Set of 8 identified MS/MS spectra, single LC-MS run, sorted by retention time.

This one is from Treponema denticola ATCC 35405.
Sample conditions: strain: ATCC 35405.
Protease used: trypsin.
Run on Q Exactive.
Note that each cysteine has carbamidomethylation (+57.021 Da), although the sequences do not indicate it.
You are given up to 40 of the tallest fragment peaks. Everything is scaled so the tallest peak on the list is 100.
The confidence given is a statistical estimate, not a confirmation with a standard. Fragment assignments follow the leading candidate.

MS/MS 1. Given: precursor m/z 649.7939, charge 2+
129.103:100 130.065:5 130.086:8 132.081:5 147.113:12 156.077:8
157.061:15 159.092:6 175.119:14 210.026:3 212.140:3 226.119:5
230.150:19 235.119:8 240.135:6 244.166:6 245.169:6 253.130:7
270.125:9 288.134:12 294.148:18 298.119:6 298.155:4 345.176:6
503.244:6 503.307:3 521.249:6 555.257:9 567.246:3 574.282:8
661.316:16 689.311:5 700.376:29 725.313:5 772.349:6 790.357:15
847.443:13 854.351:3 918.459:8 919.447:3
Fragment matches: 147.113 is y(1)+, 294.148 is y(2)+, 567.246 is y(5)+, 725.313 is y(7)+, 854.351 is y(8)+, 129.103 is y(1)-H2O+, 130.086 is y(1)-NH3+, 230.150 is y(2)-CH4SO+, 345.176 is y(3)-CH4SO+, 503.244 is y(5)-CH4SO+, 574.282 is y(6)-CH4SO+, 661.316 is y(7)-CH4SO+, 790.357 is y(8)-CH4SO+, 918.459 is y(9)-CH4SO+, 298.119 is b(2)-H2O+, 555.257 is b(4)-H2O+, 288.134 is a(2)+, 159.092 is imm. W
Candidate peptides: {"EWKESAGTDM[Oxidation]K as its M+1 isotope": 0.99}

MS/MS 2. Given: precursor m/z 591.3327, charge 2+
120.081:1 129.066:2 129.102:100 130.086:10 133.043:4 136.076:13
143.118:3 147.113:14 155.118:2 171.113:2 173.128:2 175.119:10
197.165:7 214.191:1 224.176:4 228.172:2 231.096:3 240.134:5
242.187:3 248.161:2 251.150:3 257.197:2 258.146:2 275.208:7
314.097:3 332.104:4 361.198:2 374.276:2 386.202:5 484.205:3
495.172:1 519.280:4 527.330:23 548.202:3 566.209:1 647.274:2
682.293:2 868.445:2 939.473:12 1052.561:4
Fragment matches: 147.113 is y(1)+, 275.208 is y(2)+, 374.276 is y(3)+, 868.445 is y(7)+, 939.473 is y(8)+, 1052.561 is y(9)+, 242.187 is b(2)+, 129.102 is y(1)-H2O+, 130.086 is y(1)-NH3+, 257.197 is y(2)-H2O+, 224.176 is b(2)-H2O+, 214.191 is a(2)+, 495.172 is int(YDDT), 136.076 is imm. Y
Candidate peptides: {"KIAYDDTVKK as its M+1 isotope": 0.99}

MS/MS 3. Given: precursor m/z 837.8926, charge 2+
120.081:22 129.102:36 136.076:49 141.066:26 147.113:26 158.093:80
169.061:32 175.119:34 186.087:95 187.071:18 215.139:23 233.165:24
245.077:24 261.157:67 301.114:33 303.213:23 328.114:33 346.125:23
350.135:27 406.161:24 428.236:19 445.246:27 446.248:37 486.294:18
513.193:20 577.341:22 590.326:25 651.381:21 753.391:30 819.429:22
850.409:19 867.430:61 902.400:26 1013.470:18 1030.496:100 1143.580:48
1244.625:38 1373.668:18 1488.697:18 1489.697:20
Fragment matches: 147.113 is y(1)+, 303.213 is y(2)+, 590.326 is y(5)+, 753.391 is y(6)+, 867.430 is y(7)+, 1030.496 is y(8)+, 1143.580 is y(9)+, 1244.625 is y(10)+, 1373.668 is y(11)+, 1488.697 is y(12)+, 186.087 is b(2)+, 301.114 is b(3)+, 129.102 is y(1)-H2O+, 850.409 is y(7)-NH3+, 1013.470 is y(8)-NH3+, 169.061 is b(2)-NH3+, 513.193 is b(5)-H2O+, 158.093 is a(2)+, 187.071 is int(AD), 215.139 is int(TL), 245.077 is int(DE), 328.114 is int(DET-H2O), 346.125 is int(DET), 136.076 is imm. Y, 1489.697 is y(12)+ iso1
Candidate peptides: {"NADETLYNYTGERK as its M+1 isotope": 0.99}

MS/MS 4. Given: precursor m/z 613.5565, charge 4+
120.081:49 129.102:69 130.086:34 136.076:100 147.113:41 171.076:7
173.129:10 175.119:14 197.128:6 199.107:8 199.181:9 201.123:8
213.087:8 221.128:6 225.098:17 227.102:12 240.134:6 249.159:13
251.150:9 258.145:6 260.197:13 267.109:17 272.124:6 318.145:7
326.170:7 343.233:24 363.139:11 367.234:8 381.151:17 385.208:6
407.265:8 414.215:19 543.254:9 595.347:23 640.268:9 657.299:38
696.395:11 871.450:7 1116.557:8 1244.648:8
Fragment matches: 147.113 is y(1)+, 260.197 is y(2)+, 407.265 is y(3)+, 595.347 is y(5)+, 696.395 is y(6)+, 1116.557 is y(9)+, 1244.648 is y(10)+, 414.215 is b(3)+, 543.254 is b(4)+, 657.299 is b(5)+, 129.102 is y(1)-H2O+, 130.086 is y(1)-NH3+, 640.268 is b(5)-NH3+, 249.159 is a(2)+, 199.107 is int(PE-CO), 225.098 is int(SH), 227.102 is int(PE), 240.134 is int(KE-H2O), 251.150 is int(LH), 258.145 is int(KE), 267.109 is int(HE), 326.170 is int(PEV), 363.139 is int(HEN-H2O), 381.151 is int(HEN), 120.081 is imm. F, 136.076 is imm. Y
Candidate peptides: {"YLHENPEVSHKEYQTSTFLK as its M+1 isotope": 0.99}

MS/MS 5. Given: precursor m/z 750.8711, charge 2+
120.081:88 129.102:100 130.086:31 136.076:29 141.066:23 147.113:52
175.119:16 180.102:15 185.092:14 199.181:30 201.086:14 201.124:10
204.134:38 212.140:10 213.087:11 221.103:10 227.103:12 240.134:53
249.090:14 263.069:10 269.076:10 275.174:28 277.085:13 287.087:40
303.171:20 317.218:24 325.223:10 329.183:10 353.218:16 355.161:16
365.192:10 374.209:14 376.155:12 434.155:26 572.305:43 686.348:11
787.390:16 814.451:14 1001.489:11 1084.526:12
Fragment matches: 147.113 is y(1)+, 572.305 is y(5)+, 686.348 is y(6)+, 787.390 is y(7)+, 1001.489 is y(9)+, 141.066 is b(2)+, 240.134 is b(3)+, 353.218 is b(4)+, 129.102 is y(1)-H2O+, 130.086 is y(1)-NH3+, 201.124 is y(2)-NH3+, 329.183 is y(3)-NH3+, 1084.526 is y(10)-CH4SO+, 212.140 is a(3)+, 325.223 is a(4)+, 355.161 is int(PEQ), 376.155 is int(IM[Oxidation]D)
Candidate peptides: {"[Delta:H(2)C(2)]-GGVIM[Oxidation]DVTNPEQAK": 0.90}

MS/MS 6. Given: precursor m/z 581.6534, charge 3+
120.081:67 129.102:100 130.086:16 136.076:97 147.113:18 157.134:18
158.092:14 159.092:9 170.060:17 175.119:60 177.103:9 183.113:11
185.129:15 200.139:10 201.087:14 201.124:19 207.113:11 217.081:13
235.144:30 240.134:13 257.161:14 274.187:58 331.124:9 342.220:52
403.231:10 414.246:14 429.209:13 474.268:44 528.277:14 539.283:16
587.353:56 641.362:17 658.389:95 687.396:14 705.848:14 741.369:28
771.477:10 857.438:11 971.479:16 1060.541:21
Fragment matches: 175.119 is y(1)+, 274.187 is y(2)+, 403.231 is y(3)+, 474.268 is y(4)+, 587.353 is y(5)+, 658.389 is y(6)+, 771.477 is y(7)+, 429.209 is b(4)+, 528.277 is b(5)+, 641.362 is b(6)+, 857.438 is b(8)+, 971.479 is b(9)+, 158.092 is y(1)-NH3+, 257.161 is y(2)-NH3+, 331.124 is int(SEN)
Candidate peptides: {"NGKEVLSENIAIAEVR as its M+1 isotope": 0.99}

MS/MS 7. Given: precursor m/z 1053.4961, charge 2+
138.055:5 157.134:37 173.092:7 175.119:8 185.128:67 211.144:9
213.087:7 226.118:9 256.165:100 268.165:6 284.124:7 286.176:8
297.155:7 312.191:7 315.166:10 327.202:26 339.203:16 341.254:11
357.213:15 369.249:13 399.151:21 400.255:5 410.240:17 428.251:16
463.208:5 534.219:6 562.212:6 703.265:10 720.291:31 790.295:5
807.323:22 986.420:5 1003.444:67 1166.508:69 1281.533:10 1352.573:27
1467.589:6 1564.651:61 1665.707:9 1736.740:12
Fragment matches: 175.119 is y(1)+, 463.208 is y(4)+, 720.291 is y(6)+, 807.323 is y(7)+, 1003.444 is y(9)+, 1166.508 is y(10)+, 1281.533 is y(11)+, 1352.573 is y(12)+, 1467.589 is y(13)+, 1564.651 is y(14)+, 1665.707 is y(15)+, 1736.740 is y(16)+, 185.128 is b(2)+, 256.165 is b(3)+, 369.249 is b(4)+, 703.265 is y(6)-NH3+, 790.295 is y(7)-NH3+, 986.420 is y(9)-NH3+, 157.134 is a(2)+, 341.254 is a(4)+, 173.092 is int(AT), 213.087 is int(PD), 268.165 is int(IAT-H2O), 284.124 is int(PDA), 286.176 is int(IAT), 357.213 is int(AIAT), 399.151 is int(PDAD), 562.212 is int(PDADY)
Candidate peptides: {"AIAIATPDADYPVSPCGACR as its M+1 isotope": 0.99}

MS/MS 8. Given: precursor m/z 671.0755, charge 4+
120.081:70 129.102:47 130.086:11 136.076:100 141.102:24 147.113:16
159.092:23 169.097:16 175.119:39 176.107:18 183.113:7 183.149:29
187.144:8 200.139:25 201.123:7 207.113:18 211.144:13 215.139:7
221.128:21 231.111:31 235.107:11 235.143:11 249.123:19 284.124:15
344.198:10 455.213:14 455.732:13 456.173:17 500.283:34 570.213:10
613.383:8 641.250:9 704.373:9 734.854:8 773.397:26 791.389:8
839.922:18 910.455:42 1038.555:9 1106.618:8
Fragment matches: 175.119 is y(1)+, 500.283 is y(4)+, 773.397 is y(6)+, 910.455 is y(7)+, 455.732 is y(7)++, 1038.555 is y(8)+, 734.854 is y(11)++, 791.389 is y(12)++, 839.922 is y(13)++, 249.123 is b(2)+, 231.111 is b(2)-H2O+, 344.198 is b(3)-H2O+, 221.128 is a(2)+, 141.102 is int(PA-CO), 169.097 is int(PA), 183.149 is int(IP-CO), 187.144 is int(TI-CO), 211.144 is int(IP), 215.139 is int(TI), 284.124 is int(PAD), 455.213 is int(PIED), 456.173 is int(PADGD), 570.213 is int(PADGDN), 120.081 is imm. F, 159.092 is imm. W
Candidate peptides: {"FTIPADGDNAPIEDWKHCLPLDR as its M+1 isotope": 0.85}